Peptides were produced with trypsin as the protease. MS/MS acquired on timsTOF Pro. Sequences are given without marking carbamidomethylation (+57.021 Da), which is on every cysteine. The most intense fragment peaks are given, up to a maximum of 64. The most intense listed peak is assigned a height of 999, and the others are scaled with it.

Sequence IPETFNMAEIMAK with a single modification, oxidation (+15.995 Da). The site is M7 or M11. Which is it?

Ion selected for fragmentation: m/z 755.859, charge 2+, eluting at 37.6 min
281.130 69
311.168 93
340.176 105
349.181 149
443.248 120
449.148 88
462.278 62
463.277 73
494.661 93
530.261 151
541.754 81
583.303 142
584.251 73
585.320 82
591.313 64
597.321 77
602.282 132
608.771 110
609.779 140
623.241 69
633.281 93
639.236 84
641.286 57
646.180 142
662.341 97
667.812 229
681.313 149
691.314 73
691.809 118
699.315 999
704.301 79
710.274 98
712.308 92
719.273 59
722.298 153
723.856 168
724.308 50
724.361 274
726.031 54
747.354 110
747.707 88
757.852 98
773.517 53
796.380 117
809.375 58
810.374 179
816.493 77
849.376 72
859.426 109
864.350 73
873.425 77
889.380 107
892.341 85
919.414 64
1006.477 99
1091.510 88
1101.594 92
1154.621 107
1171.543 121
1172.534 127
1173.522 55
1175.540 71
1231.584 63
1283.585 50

Agreement with y3 at 349.181, y6 at 662.341 and b7 at 849.376 is found for M7 but not for M11. The modification is on M7: IPETFNM(ox)AEIMAK.

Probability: 99%
Peak labels:
mz,ion
699.315,y12++
349.181,y3
1171.543,y10
747.354,precursor-NH3++
859.426,y8-CH4SO
662.341,y6
849.376,b7
591.313,y5
462.278,y4
809.375,y7
1283.585,y11-NH3